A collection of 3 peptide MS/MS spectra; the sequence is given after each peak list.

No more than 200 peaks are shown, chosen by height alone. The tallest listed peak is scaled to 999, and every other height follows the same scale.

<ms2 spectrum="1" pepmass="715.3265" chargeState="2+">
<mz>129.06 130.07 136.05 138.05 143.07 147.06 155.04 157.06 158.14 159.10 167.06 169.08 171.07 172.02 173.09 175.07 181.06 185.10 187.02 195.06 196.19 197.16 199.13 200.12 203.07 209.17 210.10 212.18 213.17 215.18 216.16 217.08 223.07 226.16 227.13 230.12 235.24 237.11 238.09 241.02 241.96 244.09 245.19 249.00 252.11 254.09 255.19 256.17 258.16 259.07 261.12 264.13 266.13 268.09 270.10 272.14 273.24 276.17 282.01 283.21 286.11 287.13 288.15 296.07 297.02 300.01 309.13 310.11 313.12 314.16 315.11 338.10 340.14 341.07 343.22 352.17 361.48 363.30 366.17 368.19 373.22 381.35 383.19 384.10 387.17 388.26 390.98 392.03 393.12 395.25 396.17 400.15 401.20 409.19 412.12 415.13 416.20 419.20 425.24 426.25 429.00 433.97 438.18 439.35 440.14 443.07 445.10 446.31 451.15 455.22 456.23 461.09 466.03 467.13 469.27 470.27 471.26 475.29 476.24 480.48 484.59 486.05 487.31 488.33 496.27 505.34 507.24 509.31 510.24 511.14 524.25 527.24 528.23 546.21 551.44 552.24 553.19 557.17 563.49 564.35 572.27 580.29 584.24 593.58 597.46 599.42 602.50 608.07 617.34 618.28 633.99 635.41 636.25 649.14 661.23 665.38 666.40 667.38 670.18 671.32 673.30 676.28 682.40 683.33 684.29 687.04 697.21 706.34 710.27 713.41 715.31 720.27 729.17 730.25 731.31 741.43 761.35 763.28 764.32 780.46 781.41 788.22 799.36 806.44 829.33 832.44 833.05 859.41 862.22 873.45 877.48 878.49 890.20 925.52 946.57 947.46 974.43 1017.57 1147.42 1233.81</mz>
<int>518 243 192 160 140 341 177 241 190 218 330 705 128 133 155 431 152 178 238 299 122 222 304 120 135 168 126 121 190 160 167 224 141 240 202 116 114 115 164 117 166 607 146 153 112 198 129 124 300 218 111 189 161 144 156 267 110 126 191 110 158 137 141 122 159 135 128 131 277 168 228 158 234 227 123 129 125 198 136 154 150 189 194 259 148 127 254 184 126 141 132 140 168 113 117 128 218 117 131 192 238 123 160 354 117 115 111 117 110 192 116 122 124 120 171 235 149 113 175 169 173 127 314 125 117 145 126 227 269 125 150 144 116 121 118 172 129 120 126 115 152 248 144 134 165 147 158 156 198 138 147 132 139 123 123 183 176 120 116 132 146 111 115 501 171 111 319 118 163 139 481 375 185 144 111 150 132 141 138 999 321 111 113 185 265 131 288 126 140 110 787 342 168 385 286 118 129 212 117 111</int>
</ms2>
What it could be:
1. GADAAS[+79.9663]PPPVAGSPR, near certain, 99%
Modifications: phosphorylation on S6; Molecular formula: C57H93N18O23P; Theoretical neutral mass: 1428.6399 Da; Backbone bonds with an ion: 10 of 14; Neutral mass: 1428.638 Da; Order taken from the database: G1-A2, A5-S6, P9-V10, G12-S13
Ions assigned:
175.07: y1
272.14: y2
416.20: y4
487.31: y5
683.33: y7
780.46: y8
877.48: y9
439.35: y9 2+
129.06: b2
244.09: b3
315.11: b4
553.19: b6
157.06: y1-H2O
1017.57: y11-H3PO4
368.19: b5-H2O
455.22: b6-H3PO4
552.24: b7-H3PO4
706.34: precursor-H2O 2+
488.33: y5 isotope
684.29: y7 isotope
781.41: y8 isotope
878.49: y9 isotope

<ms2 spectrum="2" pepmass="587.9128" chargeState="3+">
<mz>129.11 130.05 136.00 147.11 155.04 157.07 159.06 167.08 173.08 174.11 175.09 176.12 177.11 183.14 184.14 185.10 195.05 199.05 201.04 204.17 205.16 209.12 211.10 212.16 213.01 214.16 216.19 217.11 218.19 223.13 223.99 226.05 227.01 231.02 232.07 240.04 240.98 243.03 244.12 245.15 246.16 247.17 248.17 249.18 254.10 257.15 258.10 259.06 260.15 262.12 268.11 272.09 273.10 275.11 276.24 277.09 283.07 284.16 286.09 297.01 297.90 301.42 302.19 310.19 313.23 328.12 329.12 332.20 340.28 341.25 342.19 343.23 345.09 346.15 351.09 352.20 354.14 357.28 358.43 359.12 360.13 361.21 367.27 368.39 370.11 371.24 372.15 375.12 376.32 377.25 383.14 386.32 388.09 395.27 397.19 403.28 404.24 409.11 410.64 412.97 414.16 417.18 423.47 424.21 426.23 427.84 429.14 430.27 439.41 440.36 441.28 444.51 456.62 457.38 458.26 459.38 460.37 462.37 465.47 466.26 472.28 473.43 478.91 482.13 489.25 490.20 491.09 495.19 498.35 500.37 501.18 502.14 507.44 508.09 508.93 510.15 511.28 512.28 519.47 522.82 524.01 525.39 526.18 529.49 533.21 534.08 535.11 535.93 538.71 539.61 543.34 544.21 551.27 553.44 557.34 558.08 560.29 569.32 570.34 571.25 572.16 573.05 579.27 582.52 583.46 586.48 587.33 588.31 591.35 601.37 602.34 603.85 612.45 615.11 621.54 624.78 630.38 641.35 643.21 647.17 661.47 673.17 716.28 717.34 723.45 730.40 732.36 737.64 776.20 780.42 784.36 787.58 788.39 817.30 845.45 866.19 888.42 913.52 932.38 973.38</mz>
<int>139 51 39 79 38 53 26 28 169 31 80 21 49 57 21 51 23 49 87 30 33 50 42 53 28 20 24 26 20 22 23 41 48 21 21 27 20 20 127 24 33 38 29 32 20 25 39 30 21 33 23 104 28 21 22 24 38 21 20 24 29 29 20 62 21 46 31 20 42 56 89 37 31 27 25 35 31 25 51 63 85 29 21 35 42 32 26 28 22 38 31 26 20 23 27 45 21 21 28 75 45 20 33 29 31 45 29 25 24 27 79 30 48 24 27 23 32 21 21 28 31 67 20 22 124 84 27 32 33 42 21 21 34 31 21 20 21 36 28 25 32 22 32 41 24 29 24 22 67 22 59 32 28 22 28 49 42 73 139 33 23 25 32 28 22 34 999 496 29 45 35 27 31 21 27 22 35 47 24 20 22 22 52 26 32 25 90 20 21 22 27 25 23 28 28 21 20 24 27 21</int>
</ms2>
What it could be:
1. AEGFESES[+79.9663]EDGATKPK, very likely, 90%
2. AEGFES[+79.9663]ESEDGATKPK, long shot, 5%
Same sequence; the site is what is uncertain.
Modifications: phosphorylation on S8; Molecular formula: C70H109N18O33P; Theoretical neutral mass: 1760.7142 Da; Backbone bonds with an ion: 8 of 15; Neutral mass: 1760.717 Da; Order taken from the database: A1-E2, F4-S8, G11-A12, T13-K14
Ions assigned (best match):
147.11: y1
244.12: y2
473.43: y4
601.37: y6
716.28: y7
845.45: y8
201.04: b2
258.10: b3
129.11: y1-H2O
173.08: a2
732.36: b7-H2O or y14-H3PO4 2+
717.34: y7 isotope

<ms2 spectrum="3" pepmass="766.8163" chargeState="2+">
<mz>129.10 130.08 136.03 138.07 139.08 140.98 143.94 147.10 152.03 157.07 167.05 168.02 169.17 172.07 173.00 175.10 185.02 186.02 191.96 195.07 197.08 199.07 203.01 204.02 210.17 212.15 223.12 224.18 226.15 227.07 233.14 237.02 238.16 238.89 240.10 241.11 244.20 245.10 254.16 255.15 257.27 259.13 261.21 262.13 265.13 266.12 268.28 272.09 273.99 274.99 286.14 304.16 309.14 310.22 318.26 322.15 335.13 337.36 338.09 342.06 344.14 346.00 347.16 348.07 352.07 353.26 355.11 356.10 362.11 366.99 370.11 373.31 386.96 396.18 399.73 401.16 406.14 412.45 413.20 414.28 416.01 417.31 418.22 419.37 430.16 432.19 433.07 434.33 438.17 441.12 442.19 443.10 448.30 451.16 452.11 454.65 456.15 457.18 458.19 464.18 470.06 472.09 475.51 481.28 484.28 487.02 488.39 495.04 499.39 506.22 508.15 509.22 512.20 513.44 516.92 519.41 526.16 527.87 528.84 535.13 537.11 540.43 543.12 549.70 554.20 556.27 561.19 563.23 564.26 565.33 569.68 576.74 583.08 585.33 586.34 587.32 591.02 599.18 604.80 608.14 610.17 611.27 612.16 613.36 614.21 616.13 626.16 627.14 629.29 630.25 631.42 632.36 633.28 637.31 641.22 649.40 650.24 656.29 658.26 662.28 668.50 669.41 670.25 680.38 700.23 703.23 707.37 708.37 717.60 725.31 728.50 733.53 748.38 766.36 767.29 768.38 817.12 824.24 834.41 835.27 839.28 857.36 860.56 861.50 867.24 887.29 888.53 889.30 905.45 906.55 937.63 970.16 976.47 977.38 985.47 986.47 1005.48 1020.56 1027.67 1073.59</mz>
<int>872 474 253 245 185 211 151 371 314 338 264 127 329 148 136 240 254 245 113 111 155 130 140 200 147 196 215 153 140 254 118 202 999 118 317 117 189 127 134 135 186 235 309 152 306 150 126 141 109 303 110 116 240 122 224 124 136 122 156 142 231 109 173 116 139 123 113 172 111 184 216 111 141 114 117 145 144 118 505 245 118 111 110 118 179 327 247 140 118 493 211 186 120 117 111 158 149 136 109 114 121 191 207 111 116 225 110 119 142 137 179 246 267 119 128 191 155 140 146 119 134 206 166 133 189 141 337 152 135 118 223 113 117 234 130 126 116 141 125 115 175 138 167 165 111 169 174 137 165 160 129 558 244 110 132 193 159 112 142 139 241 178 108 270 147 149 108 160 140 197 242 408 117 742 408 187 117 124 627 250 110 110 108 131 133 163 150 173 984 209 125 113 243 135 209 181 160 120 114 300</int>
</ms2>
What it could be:
1. EYS[+79.9663]PAATTAENGGGK, very likely, 95%
Modifications: phosphorylation on S3; Molecular formula: C60H94N17O28P; Theoretical neutral mass: 1531.6192 Da; Backbone bonds with an ion: 11 of 14; Neutral mass: 1531.618 Da; Order taken from the database: E1-S3
Ions assigned:
147.10: y1
261.21: y3
318.26: y4
432.19: y5
561.19: y6
632.36: y7
733.53: y8
834.41: y9
905.45: y10
976.47: y11
1073.59: y12
129.10: y1-H2O
362.11: b3-H3PO4
610.17: b5-H2O
265.13: a2
136.03: Y immonium
633.28: y7 isotope
835.27: y9 isotope
906.55: y10 isotope
977.38: y11 isotope

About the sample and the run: This sample is of Mus musculus origin. Spectra were acquired on Orbitrap Fusion Lumos. Fragment m/z values are accurate only to about 0.5.